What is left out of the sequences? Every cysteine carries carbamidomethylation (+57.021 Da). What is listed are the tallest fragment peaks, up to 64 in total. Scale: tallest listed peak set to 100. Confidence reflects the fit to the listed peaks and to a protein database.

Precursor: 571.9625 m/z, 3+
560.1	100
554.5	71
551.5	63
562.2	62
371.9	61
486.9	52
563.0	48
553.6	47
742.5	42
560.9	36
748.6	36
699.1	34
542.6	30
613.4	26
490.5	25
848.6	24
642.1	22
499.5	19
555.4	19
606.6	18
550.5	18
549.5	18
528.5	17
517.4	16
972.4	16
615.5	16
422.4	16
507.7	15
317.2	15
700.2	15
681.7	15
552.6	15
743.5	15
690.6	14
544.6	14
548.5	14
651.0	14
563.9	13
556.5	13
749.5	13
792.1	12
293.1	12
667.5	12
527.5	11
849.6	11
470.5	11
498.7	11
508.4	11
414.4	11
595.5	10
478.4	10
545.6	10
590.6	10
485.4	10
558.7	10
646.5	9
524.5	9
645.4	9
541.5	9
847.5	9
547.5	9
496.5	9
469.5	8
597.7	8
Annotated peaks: 317.2 = y3 +AAR; 517.4 = y5 +SL; 645.4 = y6 +Q; 742.5 = y7 +P; 371.9 = y7²⁺; 422.4 = y8²⁺ +T; 551.5 = y11²⁺ +SGN; 615.5 = y12²⁺ +Q; 651.0 = y13²⁺ +A; 414.4 = b4; 485.4 = b5 +A; 613.4 = b6 +Q; 972.4 = b10; 486.9 = b10²⁺; 595.5 = b6-H2O; 743.5 = y7 iso1
Best match: LSVNAQSGNTPQSLAAR - 0.99
PTMs: none; Elemental formula: C70H120N24O26; Theoretical neutral mass: 1712.8806 Da; Error: -8.7 ppm; Matched intensity: 28%; Bonds covered: 8 of 16; Measured neutral mass: 1712.866 Da; Order not shown by the fragments: L1-N4, S7-N9, S13-L14, A15-R17

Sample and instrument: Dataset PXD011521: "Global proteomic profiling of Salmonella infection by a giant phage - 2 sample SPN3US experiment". Digested with trypsin. MS used: LTQ Orbitrap Velos. Fragments were measured at unit resolution, so match them within 0.5 m/z.